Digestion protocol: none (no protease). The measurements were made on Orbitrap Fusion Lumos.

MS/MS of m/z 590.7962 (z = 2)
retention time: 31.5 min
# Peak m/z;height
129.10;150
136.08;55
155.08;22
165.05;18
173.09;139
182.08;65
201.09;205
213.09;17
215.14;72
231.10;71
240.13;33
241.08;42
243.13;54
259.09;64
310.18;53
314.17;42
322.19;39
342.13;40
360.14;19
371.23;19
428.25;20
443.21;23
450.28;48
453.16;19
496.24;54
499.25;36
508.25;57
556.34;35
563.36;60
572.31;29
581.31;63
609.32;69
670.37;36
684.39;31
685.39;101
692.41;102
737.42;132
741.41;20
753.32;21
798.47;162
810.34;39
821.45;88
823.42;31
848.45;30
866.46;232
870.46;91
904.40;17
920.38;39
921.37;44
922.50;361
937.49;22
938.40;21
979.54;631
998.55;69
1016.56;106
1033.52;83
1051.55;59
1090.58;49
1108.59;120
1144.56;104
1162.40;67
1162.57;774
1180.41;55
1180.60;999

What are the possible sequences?
EETEELKRF, 99%

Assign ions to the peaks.
231.10 is a2, 241.08 is b2-H2O, 259.09 is b2, 322.19 is y2, 342.13 is b3-H2O, 360.14 is b3, 450.28 is y3, 499.25 is b8-H2O++, 508.25 is b8++, 563.36 is y4, 692.41 is y5, 821.45 is y6, 922.50 is y7, 1033.52 is y8-H2O

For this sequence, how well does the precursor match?
Compared with the calculated m/z (590.7959), the error amounts to +0.6 ppm.

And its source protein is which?
X-ray repair cross-complementing protein 6 (XRCC6, P12956), residues 332 to 340.